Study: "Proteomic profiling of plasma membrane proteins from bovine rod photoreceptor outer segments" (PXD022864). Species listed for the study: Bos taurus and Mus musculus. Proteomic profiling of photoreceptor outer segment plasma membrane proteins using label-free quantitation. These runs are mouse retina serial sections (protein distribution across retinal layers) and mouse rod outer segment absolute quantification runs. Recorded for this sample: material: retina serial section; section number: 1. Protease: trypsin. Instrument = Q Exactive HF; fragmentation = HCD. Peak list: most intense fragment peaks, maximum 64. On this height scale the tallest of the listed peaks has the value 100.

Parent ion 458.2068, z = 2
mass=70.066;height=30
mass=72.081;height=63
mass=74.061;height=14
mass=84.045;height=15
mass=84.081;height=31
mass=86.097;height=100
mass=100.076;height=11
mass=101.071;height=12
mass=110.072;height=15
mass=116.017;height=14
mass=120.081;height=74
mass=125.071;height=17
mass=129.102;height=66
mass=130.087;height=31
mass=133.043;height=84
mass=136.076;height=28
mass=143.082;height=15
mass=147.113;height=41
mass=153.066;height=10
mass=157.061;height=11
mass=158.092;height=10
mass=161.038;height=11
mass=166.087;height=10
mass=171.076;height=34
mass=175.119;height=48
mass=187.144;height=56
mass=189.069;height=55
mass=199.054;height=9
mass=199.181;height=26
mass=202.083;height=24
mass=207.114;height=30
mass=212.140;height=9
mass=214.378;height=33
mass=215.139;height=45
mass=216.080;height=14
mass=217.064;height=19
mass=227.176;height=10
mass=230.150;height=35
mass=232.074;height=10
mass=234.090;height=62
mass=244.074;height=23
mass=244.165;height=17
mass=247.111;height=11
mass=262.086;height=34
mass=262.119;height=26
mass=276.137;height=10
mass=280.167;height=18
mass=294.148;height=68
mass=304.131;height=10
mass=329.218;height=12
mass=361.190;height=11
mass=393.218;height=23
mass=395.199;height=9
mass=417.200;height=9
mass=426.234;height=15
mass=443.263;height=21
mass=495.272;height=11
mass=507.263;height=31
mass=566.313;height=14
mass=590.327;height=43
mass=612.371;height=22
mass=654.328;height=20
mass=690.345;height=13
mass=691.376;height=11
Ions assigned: 133.043 a_1, 120.081 immonium F, 294.148 y_2, 129.102 y_1-18, 72.081 immonium V, 234.090 a_2, 590.327 y_5-64, 147.113 y_1, 230.150 y_2-64, 262.086 b_2, 507.263 y_4, 130.087 y_1-17, 84.081 immonium K-17, 244.074 b_2-18, 393.218 y_3, 443.263 y_4-64, 654.328 y_5, 74.061 immonium T, 329.218 y_3-64, 691.376 y_6-64, 361.190 internal FNV, 276.137 y_2-18
Putative peptide: C[Carbamidomethyl]TFNVM[Oxidation]K
Assignment confidence: confident
Next best: none in contention
Molecular formula: C38H62N10O12S2
Calculated mass: 914.3990 Da
Precursor error: +0.0 ppm
Share of listed intensity explained: 47%
Bonds covered: 5 of 6
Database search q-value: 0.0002
Neutral mass: 914.399 Da
Residues whose order the peaks leave open: C1-T2